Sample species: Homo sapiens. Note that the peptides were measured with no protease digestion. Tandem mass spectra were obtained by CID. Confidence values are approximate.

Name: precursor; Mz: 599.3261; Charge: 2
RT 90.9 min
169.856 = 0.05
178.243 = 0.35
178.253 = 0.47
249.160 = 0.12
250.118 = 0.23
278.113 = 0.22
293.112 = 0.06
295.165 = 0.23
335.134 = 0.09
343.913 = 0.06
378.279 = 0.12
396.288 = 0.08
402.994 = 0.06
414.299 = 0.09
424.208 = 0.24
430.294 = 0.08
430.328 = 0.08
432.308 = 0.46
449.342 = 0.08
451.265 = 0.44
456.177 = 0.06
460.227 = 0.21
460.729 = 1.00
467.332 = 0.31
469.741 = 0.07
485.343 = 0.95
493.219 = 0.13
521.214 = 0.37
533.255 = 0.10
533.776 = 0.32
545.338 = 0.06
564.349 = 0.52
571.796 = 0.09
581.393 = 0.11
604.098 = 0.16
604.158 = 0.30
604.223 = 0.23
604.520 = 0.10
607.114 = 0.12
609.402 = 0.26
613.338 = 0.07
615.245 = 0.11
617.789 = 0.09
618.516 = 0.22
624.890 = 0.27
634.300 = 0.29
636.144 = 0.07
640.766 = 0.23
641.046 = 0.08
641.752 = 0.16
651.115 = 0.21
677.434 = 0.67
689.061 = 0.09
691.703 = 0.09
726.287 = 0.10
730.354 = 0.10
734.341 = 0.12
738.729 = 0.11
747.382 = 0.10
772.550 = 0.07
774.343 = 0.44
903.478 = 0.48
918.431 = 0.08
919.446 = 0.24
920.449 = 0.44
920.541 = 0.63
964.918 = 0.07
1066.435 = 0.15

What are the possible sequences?
NYGWIIRYL, 0.99

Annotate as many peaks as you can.
295.165 [y2]; 451.265 [y3]; 564.349 [y4]; 677.434 [y5]; 920.541 [y7]; 278.113 [b2]; 335.134 [b3]; 521.214 [b4]; 634.300 [b5]; 747.382 [b6]; 903.478 [b7]; 533.776 [b8 2+]; 730.354 [b6-NH3]; 250.118 [a2]; 493.219 [a4]